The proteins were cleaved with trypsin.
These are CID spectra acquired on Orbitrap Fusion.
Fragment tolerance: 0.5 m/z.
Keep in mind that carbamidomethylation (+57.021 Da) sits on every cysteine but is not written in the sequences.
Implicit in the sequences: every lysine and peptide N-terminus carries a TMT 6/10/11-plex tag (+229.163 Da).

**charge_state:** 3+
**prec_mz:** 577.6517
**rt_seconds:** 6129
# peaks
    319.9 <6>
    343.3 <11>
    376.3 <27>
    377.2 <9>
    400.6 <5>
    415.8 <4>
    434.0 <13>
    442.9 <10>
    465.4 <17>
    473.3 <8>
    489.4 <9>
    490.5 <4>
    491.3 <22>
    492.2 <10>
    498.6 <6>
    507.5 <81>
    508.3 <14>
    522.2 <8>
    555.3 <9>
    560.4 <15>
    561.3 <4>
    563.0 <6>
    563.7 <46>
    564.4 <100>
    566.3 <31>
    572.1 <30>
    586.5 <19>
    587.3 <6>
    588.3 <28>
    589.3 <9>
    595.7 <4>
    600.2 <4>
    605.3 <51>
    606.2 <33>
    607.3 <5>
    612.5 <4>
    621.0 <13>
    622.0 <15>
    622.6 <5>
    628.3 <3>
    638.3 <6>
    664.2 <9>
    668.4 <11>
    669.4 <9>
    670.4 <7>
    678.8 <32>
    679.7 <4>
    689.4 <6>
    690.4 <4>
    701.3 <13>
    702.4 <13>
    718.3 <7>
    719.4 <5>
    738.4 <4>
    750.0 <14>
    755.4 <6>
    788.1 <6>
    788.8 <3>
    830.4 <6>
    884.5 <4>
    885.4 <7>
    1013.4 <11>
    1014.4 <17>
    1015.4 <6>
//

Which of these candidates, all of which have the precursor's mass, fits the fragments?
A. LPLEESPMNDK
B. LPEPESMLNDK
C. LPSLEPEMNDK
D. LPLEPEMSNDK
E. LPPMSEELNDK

The answer is LPPMSEELNDK, option E. Per candidate, the matched b and y ions number 5 for A, 6 for B, 4 for C, 5 for D and 9 for E.

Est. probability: 99%
Peak assignments: [(507.5, "b7^2"), (605.3, "y3"), (563.7, "b8^2"), (678.8, "b10^2"), (588.3, "y3-NH3"), (376.3, "y1"), (491.3, "y2"), (621.0, "b9^2"), (701.3, "y4-NH3"), (1013.4, "b7"), (668.4, "b4"), (343.3, "b1"), (442.9, "b6^2"), (492.2, "y2 M+1"), (589.3, "y3-NH3 M+1"), (377.2, "y1 M+1"), (473.3, "y2-H2O"), (718.3, "y4"), (755.4, "b5"), (830.4, "y5-NH3"), (884.5, "b6")]